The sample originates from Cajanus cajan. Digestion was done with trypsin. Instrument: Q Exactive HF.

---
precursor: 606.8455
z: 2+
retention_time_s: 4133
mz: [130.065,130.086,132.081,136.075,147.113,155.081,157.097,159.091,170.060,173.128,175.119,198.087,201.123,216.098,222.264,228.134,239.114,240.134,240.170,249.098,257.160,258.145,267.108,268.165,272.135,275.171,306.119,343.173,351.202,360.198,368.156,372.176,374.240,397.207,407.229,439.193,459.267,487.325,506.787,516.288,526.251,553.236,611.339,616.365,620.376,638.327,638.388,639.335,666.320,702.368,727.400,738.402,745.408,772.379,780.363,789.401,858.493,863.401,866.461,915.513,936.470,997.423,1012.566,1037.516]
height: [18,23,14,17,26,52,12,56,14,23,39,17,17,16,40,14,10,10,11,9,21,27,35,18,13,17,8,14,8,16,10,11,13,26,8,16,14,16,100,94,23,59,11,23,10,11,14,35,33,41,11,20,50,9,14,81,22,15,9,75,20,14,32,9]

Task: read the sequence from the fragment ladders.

Neutral mass 1211.676 Da (precursor m/z 606.8455, 2+).

y series, C-terminal end first, starting from the mass of water plus a proton (19.018):
y1 147.113: +128.095 = K
y2 275.171: +128.058 = Q
y3 374.240: +99.069 = V
y4 487.325: +113.085 = L/I
y5 616.365: +129.040 = E
y6 745.408: +129.043 = E
y7 858.493: +113.085 = L/I
y8 915.513: +57.020 = G
y9 1012.566: +97.053 = P
Beyond the last y ion, up to the whole peptide (MH+): 200.12 = tentatively L/I + S, or T + V, order unknown

So far the sequence reads [200.12]PGLEELVQK, with masses in place of the unread parts. Mass does not tell L from I, so L stands for either.

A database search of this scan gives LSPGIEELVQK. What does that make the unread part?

200.12 = LS (calculated 200.116)
Peptide mass: 1211.676 Da (calculated).

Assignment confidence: firm
Fragment assignments:
506.79,y9++
915.51,y8
745.41,y6
639.34,int. PGIEEL
1012.57,y9
258.15,y2-NH3
397.21,int. PGIE
147.11,y1
526.25,int. PGIEE
173.13,a2
130.09,y1-NH3
616.37,y5
858.49,y7
257.16,y2-H2O
268.17,int. PGI
275.17,y2
201.12,b2
487.33,y4
374.24,y3
727.40,y6-H2O
372.18,int. IEE
Further peaks fit a co-eluting peptide: HETANINTFSWGVANR (3+), giving y1 175.12, b2 267.11, y3 360.20, b3 368.16, b4 439.19, y4 459.27, y5 516.29, b5 553.24, b6 666.32, y6 702.37, b7 780.36, y7 789.40, y8 936.47, y9 1037.52